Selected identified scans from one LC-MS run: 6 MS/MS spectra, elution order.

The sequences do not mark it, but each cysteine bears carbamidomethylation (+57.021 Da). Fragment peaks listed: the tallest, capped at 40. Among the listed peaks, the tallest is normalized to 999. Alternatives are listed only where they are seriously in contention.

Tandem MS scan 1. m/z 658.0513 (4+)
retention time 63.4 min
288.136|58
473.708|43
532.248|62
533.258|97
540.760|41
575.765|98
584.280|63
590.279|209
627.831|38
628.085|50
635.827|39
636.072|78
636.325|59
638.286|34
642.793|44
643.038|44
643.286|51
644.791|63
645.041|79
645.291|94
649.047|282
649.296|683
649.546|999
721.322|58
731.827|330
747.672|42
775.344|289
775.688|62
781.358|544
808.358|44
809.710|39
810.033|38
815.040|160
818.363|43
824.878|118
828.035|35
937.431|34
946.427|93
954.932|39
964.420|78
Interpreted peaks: 533.258 [y5], 590.279 [y6], 721.322 [y7], 808.358 [y8], 731.827 [y14++], 775.344 [y15++], 824.878 [y16++], 747.672 [y21+++], 781.358 [y22+++], 815.040 [y23+++], 288.136 [b2], 540.760 [b9++], 584.280 [b10++], 954.932 [b17++], 964.420 [b8-NH3], 532.248 [b9-NH3++], 575.765 [b10-NH3++], 946.427 [b17-NH3++]
Hits:
#1 WTTYRGSEVSPRPGSCSMGPSSDK (probable, 90%)

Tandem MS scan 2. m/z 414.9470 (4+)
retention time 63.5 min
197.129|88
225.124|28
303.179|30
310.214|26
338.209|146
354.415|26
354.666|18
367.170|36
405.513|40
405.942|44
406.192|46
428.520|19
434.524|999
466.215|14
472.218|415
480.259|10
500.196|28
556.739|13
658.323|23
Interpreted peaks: 303.179 [y2], 367.170 [y8+++], 405.513 [y9+++], 434.524 [y10+++], 472.218 [y11+++], 354.415 [y11++++], 225.124 [b2-H2O], 338.209 [b3-H2O], 354.666 [y11++++ iso1]
Hits:
#1 EILSDDKHDWDQR (probable, 90%)

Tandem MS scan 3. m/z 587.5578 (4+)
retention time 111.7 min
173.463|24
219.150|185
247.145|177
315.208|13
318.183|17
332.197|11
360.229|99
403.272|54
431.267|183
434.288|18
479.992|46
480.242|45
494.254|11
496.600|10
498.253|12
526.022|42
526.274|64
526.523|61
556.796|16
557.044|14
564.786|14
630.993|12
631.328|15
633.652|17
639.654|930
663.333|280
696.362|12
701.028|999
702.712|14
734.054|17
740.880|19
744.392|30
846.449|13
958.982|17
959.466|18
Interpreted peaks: 744.392 [y12++], 496.600 [y12+++], 958.982 [y16++], 639.654 [y16+++], 663.333 [y17+++], 701.028 [y18+++], 526.022 [y18++++], 734.054 [y19+++], 247.145 [b2], 360.229 [b3], 431.267 [b4], 219.150 [a2], 403.272 [a4], 332.197 [internal AFI], 526.274 [y18++++ iso1], 526.523 [y18++++ iso2]
Hits:
#1 FVLAPCATPAEAFIQRDERR (probable, 90%)

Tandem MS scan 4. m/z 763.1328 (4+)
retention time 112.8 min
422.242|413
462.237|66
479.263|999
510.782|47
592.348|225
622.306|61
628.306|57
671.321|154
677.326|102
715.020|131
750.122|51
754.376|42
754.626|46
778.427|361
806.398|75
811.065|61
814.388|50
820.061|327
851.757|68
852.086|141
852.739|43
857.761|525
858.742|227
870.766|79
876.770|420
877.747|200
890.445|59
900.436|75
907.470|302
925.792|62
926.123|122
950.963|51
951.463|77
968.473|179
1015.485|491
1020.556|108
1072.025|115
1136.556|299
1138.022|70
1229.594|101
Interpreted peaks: 422.242 [y3], 479.263 [y4], 592.348 [y5], 778.427 [y6], 907.470 [y7], 1020.556 [y8], 510.782 [y8++], 806.398 [b14++], 900.436 [b16++], 950.963 [b17++], 1015.485 [b18++], 677.326 [b18+++], 1072.025 [b19++], 715.020 [b19+++], 1136.556 [b20++], 1229.594 [b21++], 820.061 [b21+++], 857.761 [b22+++], 876.770 [b23+++], 925.792 [b24+++], 968.473 [b25+++], 462.237 [y4-NH3], 890.445 [y7-NH3], 926.123 [b24+++ iso1], 951.463 [b17++ iso1]
Hits:
#1 ERTAQQQLEQRGDASTTEIEWLGFQK (probable, 90%)

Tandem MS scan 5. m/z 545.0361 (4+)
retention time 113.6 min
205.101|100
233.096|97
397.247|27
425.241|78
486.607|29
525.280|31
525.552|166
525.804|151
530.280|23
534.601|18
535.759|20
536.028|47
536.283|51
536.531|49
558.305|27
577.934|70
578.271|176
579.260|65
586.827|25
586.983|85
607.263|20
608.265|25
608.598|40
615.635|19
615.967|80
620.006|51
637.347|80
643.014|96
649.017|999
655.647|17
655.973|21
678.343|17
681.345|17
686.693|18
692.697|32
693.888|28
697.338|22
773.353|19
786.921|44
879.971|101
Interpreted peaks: 558.305 [y4], 530.280 [y8++], 586.827 [y9++], 637.347 [y10++], 693.888 [y11++], 486.607 [y12+++], 786.921 [y13++], 879.971 [y15++], 586.983 [y15+++], 620.006 [y16+++], 649.017 [y17+++], 692.697 [y18+++], 233.096 [b2], 773.353 [b8-H2O], 205.101 [a2], 525.280 [internal LWQP]
Hits:
#1 TMSVSVDALTIHNHLWQPK (secure, 99%)

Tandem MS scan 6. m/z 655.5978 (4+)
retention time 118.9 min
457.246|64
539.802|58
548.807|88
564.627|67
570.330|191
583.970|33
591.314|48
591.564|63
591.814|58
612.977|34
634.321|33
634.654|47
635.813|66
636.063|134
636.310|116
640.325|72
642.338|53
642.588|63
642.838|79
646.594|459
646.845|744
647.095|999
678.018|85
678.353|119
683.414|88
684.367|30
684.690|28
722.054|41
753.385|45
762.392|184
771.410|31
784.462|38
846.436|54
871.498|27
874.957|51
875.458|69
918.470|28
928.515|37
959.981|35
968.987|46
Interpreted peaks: 457.246 [y3], 570.330 [y4], 683.414 [y5], 784.462 [y6], 871.498 [y7], 928.515 [y8], 548.807 [y10++], 762.392 [b14++], 846.436 [b16++], 564.627 [b16+++], 918.470 [b18++], 968.987 [b19++], 539.802 [y10-H2O++], 753.385 [b14-H2O++], 959.981 [b19-H2O++]
Hits:
#1 NGQNAAVVHRFESLPAGSTLIFYK (probable, 90%)

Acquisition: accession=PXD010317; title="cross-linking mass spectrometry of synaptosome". The specimen is from Mus musculus. The sample: run type: fraction series; strain: C57BL/6; material: cerebellum; extract: synaptosome fraction; treatment: DSSO cross-linking; fraction: SCX fraction 19. Protein digestion was performed with trypsin. Mass spectrometer LTQ Orbitrap Elite, fragmentation CID.